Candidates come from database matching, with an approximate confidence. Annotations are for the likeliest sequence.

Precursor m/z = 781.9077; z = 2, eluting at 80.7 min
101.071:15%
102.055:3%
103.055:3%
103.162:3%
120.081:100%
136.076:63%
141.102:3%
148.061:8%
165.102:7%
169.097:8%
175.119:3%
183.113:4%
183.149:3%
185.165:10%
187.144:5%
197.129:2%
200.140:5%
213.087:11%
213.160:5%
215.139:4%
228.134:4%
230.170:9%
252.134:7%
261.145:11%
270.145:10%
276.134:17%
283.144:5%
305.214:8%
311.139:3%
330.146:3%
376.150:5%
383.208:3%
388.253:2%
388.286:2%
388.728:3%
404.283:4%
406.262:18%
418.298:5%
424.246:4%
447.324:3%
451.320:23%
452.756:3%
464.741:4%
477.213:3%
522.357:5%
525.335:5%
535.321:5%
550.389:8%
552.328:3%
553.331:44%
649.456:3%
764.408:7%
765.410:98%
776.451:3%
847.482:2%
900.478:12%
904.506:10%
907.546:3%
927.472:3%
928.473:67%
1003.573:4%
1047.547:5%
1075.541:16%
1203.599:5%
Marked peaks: immonium Q at 101.07, immonium E at 102.06, immonium F at 120.08, immonium Y at 136.08, y1 at 148.06, int VL-CO at 185.17, int QV-CO at 200.14, int PD at 213.09, int VL at 213.16, int QV at 228.13, y2 at 261.15, int FQ at 276.13, int YF-CO at 283.14, cleaved tag at 305.21, int YF at 311.14, int PDY at 376.15, b1 at 406.26, a2 at 525.34, b2-H2O at 535.32, b2 at 553.33, b4 at 765.41, a5 at 900.48, b5 at 928.47, a6 at 1047.55, b6 at 1075.54, b7 at 1203.60
Assignment: [TMTpro]-TFPDYFQVLE
Estimated probability: 99%
Formula: C69[13C]7H108N12[15N]2O21; Monoisotopic mass: 1561.7989 Da; Precursor error: +1.2 ppm; Share of listed intensity explained: 75%; Backbone bonds with an ion: 8 of 9; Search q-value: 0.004; Neutral mass: 1561.801 Da

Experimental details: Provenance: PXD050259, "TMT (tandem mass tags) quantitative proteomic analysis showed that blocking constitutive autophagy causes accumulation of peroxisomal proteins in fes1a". The sample comes from Arabidopsis thaliana. Proteins were digested with trypsin. Fragmentation was carried out by HCD, with Q Exactive HF as the instrument.